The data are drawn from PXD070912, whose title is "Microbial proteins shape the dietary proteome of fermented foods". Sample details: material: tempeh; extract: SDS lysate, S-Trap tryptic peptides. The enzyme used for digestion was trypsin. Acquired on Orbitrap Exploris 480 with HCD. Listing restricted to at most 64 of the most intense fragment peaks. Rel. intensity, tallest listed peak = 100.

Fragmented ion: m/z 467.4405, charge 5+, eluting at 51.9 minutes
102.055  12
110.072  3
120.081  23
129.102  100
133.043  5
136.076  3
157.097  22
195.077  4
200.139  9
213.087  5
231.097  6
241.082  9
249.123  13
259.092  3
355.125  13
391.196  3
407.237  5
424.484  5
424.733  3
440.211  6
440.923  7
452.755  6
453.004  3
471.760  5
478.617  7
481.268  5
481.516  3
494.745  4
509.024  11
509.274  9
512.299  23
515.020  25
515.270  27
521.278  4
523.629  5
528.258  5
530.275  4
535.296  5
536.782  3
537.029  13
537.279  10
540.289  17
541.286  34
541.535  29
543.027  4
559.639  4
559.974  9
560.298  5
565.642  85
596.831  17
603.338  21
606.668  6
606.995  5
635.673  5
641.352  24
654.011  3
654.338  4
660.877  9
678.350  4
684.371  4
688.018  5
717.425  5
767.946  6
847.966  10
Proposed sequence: FEPPRYEAGVKAPSIYHSER
Probability: 90%
Modified residues: none | Chemical formula: C106H157N29O31 | Theoretical neutral mass: 2332.1600 Da | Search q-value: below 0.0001 | Neutral mass: 2332.166 Da | Order taken from the database: F1-P3, P4-Y6, E7-K11, P13-Y16, S18-R20
Identified fragments: 391.20 = y3 +SER; 528.26 = y4 +H; 494.75 = y8(2+); 530.28 = y9(2+) +A; 515.27 = y14(3+); 654.01 = y17(3+) +PRY; 249.12 = a2; 102.06 = E immonium; 110.07 = H immonium; 120.08 = F immonium; 136.08 = Y immonium